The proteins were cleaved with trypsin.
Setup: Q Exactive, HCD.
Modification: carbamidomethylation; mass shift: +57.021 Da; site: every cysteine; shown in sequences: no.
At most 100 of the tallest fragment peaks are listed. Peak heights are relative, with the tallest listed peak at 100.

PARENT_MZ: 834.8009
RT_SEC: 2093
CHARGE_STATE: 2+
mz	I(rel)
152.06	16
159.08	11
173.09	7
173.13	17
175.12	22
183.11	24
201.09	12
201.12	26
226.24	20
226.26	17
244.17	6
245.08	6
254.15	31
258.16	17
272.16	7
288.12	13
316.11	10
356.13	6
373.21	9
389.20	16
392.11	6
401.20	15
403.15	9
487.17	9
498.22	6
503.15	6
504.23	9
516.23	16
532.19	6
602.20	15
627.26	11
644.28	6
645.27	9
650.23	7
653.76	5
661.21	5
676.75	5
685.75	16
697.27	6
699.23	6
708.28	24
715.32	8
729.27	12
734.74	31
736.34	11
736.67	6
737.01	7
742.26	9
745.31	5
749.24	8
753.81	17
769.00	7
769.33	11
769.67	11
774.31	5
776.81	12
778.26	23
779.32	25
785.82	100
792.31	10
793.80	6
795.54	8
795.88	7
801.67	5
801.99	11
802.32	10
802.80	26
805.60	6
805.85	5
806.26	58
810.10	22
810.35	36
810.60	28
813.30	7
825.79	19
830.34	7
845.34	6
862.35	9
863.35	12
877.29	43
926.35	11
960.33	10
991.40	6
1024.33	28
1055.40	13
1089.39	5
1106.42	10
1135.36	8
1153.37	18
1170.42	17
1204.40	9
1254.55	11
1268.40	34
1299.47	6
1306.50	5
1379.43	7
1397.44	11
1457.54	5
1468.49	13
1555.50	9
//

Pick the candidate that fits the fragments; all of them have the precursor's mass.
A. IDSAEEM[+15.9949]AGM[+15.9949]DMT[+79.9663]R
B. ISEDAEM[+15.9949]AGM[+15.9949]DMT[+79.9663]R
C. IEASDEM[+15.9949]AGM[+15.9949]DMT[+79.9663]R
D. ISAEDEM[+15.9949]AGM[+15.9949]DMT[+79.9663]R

Best fit: D

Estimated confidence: 99%
What each peak is:
- y1 +R, 175.12
- y2 +T[+79.9663], 356.13
- y3 +M, 487.17
- y4 +D, 602.20
- y5 +M[+15.9949], 749.24
- y6 +G, 806.26
- y7 +A, 877.29
- y8 +M[+15.9949], 1024.33
- y9 +E, 1153.37
- y10 +D, 1268.40
- y11 +E, 1397.44
- y11++, 699.23
- y12 +A, 1468.49
- y12++, 734.74
- y13 +S, 1555.50
- y13++, 778.26
- b2 +IS, 201.12
- b3 +A, 272.16
- b4 +E, 401.20
- b5 +D, 516.23
- b6 +E, 645.27
- b7 +M[+15.9949], 792.31
- b8 +A, 863.35
- y2-H3PO4, 258.16
- y3-H3PO4, 389.20
- y4-H3PO4, 504.23
- y6-H3PO4, 708.28
- y6-CH4SO, 742.26
- y7-H3PO4, 779.32
- y7-CH4SO, 813.30
- y8-H3PO4, 926.35
- y8-CH4SO, 960.33
- y9-H3PO4, 1055.40
- y9-H2O, 1135.36
- y10-H3PO4, 1170.42
- y10-CH4SO, 1204.40
- y11-H3PO4, 1299.47
- y11-H2O, 1379.43
- y11-H3PO4++, 650.23
- y12-H3PO4++, 685.75
- y13-H3PO4, 1457.54
- y13-H3PO4++, 729.27
- b2-H2O, 183.11
- b3-H2O, 254.15
- b5-H2O, 498.22
- b6-H2O, 627.26
- b8-H2O, 845.34
- a2, 173.13
- a3, 244.17
- a4, 373.21
- precursor-H3PO4++, 785.82
- precursor-CH4SO++, 802.80
- precursor-H2O++, 825.79
- int. SA, 159.08
- int. AE-CO, 173.09
- int. AE, 201.09
- int. ED, 245.08
- int. SAE, 288.12
- int. AED, 316.11
- int. DEM[+15.9949], 392.11
- int. SAED, 403.15